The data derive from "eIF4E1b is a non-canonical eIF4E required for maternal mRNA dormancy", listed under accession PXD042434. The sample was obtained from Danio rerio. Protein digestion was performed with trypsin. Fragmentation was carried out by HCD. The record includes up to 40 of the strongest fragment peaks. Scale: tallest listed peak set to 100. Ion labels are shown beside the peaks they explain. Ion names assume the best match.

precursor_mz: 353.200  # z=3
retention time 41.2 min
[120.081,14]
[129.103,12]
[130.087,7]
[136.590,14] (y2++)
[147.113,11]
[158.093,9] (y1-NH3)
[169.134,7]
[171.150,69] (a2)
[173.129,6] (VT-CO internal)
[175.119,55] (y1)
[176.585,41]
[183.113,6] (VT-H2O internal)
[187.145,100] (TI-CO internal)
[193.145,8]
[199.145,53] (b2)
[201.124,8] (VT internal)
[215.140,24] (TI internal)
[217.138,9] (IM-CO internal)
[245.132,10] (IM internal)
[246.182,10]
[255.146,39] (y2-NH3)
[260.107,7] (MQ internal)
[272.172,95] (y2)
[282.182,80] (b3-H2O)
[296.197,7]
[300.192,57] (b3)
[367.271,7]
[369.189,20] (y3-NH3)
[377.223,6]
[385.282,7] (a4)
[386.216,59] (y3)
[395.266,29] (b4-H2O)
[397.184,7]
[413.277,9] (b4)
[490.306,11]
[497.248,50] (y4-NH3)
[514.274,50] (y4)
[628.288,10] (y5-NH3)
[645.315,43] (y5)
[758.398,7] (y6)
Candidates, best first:
- VVTIMQNPR - very strong, 99%
Modifications: none; Calculated monoisotopic mass: 1056.5750 Da; Share of listed intensity explained: 86%; Bond coverage: 7 of 8; Stretches of unproven order: none